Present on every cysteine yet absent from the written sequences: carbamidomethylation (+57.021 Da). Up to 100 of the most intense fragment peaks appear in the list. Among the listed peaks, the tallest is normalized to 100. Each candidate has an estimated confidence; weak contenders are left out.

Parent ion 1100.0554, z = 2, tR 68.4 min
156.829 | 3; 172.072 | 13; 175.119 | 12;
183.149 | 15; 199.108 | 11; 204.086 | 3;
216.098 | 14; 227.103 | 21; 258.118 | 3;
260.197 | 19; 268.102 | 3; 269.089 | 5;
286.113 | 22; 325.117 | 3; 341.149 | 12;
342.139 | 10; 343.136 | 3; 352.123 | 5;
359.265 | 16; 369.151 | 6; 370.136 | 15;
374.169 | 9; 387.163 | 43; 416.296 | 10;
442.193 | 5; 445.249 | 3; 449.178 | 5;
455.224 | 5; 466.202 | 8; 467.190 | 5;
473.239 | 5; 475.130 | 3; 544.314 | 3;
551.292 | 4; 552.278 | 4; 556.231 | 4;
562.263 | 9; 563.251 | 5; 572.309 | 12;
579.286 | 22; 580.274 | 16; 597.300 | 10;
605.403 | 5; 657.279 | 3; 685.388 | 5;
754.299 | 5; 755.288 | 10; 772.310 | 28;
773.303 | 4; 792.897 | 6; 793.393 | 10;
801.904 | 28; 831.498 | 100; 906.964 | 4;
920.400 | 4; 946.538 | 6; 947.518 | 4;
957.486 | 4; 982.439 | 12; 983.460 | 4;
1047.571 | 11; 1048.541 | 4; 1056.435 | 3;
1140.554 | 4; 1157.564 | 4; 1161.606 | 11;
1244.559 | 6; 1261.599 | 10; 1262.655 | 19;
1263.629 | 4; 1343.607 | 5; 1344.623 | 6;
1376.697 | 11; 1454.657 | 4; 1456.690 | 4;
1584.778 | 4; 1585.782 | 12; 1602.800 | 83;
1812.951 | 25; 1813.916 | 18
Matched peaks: none made
Putative peptide: no confident match
Observed mass: 2198.096 Da

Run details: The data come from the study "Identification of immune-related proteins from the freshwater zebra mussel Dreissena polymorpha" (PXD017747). organism=Dreissena polymorpha. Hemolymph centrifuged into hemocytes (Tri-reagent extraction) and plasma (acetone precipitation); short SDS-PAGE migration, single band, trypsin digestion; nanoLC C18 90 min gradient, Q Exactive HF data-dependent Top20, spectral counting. Cleavage enzyme: trypsin. The mass spectrometer used for acquisition was Q Exactive HF.